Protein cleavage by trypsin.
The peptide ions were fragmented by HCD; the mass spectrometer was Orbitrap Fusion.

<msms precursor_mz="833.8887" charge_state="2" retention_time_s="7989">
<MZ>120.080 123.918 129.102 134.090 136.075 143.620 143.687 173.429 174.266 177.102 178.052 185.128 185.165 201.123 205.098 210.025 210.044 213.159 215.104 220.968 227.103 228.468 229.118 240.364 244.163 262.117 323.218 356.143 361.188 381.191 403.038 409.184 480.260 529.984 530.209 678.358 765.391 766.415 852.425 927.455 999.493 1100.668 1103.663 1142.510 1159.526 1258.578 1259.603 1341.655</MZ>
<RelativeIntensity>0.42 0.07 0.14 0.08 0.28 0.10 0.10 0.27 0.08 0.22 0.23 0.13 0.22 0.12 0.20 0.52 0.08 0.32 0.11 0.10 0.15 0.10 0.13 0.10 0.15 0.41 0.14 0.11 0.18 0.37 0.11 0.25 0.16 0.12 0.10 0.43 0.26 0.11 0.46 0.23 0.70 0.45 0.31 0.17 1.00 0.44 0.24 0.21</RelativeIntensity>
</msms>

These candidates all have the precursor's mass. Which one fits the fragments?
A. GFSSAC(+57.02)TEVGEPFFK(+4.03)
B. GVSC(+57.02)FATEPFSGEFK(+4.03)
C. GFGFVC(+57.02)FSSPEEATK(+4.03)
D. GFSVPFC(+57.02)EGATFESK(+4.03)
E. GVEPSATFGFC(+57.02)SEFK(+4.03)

Chosen: C (GFGFVC(+57.02)FSSPEEATK(+4.03)).

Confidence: 99%
Matched peaks: 1159.526 -> y10+ | 999.493 -> y9+ | 852.425 -> y8+ | 1258.578 -> y11+ | 678.358 -> y6+ | 120.080 -> immonium F | 262.117 -> b3+ | 381.191 -> a4+ | 765.391 -> y7+ | 409.184 -> b4+ | 177.102 -> a2+ | 205.098 -> b2+ | 1142.510 -> y10-NH3+ | 227.103 -> int PE | 323.218 -> y3+ | 356.143 -> int PEE